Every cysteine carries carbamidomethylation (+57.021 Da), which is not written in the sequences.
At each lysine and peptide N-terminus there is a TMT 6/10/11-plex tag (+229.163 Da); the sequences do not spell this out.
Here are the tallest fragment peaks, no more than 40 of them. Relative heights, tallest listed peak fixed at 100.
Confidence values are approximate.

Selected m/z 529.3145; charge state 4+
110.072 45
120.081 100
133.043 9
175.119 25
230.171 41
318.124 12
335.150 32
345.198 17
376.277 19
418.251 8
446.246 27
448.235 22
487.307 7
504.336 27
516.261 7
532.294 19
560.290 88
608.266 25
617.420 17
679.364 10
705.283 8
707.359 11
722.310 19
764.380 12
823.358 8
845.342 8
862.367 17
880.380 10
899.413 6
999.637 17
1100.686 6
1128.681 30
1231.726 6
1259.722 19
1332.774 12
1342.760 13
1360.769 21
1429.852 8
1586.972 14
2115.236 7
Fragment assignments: 110.072 Imm-H; 230.171 whole tag; 376.277 y1; 487.307 y2-NH3; 504.336 y2; 617.420 y3; 999.637 b6; 1100.686 a7; 1128.681 b7; 1231.726 a8; 1259.722 b8; 1332.774 a9; 1342.760 b9-H2O; 1360.769 b9
Putative IDs:
* LGGANKEMTHLQK 0.99
Calculated monoisotopic mass: 2113.2286 Da | Precursor error: +0.1 ppm | Explained intensity: 35% | Bonds covered: 7 of 12 | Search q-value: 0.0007 | Species: Homo sapiens | Neutral mass: 2113.229 Da | Order not shown by the fragments: L1-K6

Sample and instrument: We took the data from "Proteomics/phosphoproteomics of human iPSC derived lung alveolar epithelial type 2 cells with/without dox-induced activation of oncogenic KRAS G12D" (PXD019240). Species sampled: Homo sapiens. Sample details: strain: iPSC line with NKX2-1 GFP and SFTPC tdTomato reporters; material: iPSC-derived alveolar epithelial type 2 cells; genotype: doxycycline-inducible KRAS G12D in AAVS1; extract: whole proteome; tmt mix: doxycycline vs vehicle. Proteins were subjected to digestion with trypsin. Spectra from Q Exactive HF-X. Multiply charged fragments may be listed at their singly charged m/z, since the data were charge-deconvoluted.